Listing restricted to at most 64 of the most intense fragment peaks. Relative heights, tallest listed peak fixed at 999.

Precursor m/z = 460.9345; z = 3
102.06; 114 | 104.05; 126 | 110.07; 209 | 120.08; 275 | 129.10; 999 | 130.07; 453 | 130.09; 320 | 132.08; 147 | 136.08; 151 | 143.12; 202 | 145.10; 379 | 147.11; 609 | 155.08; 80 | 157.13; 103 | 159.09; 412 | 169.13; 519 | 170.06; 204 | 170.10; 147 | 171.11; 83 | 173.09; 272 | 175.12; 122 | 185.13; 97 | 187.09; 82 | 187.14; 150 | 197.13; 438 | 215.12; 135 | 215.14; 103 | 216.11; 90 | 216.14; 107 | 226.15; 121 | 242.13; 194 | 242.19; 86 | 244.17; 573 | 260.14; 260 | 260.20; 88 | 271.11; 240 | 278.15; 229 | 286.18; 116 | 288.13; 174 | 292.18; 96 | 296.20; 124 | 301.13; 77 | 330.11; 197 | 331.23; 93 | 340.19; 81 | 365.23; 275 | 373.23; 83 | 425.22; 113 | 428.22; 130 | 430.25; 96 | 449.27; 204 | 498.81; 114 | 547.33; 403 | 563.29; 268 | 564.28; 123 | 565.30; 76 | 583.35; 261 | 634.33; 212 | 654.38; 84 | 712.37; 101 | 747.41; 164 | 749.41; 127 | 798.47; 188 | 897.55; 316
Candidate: WTPVVSKPEIPK - very strong, 99%
Formula: C66H105N15O17 | Calculated mass: 1379.7813 Da | Mass error: +0.3 ppm | Explained intensity: 44% | Cleavages seen: 7 of 11
Marked peaks: 102.06 immonium E | 129.10 y1-H2O | 130.09 y1-NH3 | 147.11 y1 | 159.09 immonium W | 226.15 y2-H2O | 244.17 y2 | 260.14 a2 | 286.18 internal VVS | 288.13 b2 | 292.18 y5^2+ | 296.20 internal PVV | 340.19 internal PEI | 365.23 y10^3+ | 449.27 y8^2+ | 498.81 y9^2+ | 547.33 y10^2+ | 583.35 y5 | 798.47 y7 | 897.55 y8

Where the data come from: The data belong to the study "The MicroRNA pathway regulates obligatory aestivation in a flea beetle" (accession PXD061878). Biological source: Psylliodes chrysocephalus. Proteolysis: trypsin. Which instrument and fragmentation? Q Exactive and HCD.